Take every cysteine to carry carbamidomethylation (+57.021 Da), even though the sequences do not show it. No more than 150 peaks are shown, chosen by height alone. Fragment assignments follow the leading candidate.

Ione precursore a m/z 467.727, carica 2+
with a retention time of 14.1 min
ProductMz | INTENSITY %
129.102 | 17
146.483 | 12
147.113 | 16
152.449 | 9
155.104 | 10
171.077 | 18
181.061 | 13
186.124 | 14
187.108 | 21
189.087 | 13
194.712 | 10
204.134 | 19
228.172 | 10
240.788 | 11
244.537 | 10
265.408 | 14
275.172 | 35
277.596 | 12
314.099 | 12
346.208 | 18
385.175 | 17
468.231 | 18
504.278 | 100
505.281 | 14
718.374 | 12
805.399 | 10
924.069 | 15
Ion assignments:
y1-H2O 129.10
y1 147.11
y2-H2O 186.12
y2-NH3 187.11
a2 189.09
y2 204.13
y3 275.17
b3-H2O 314.10
y4 346.21
y6 504.28
y6 iso1 505.28
y8 718.37
y9 805.40
Plausible peptides: {"ESDVGTAAGK": "99%"}
Modifications: none
Calculated monoisotopic mass: 933.4403 Da
Matched intensity: 63%
Cleavages seen: 7 of 9
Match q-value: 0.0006
Species: Trichoplusia ni
Measured neutral mass: 933.439 Da
Residues the ladder does not order: D3-V4, G5-T6

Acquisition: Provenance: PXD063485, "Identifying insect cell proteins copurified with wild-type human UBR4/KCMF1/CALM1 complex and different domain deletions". Sample species: Trichoplusia ni. Sample details: strain: High Five cells; material: purified recombinant human UBR4/KCMF1/CALM1 complex with copurified insect proteins; extract: HisTrap affinity and size-exclusion purification. Proteins were proteolysed with trypsin. The measurements used Orbitrap Exploris 480 as the mass spectrometer and HCD for fragmentation.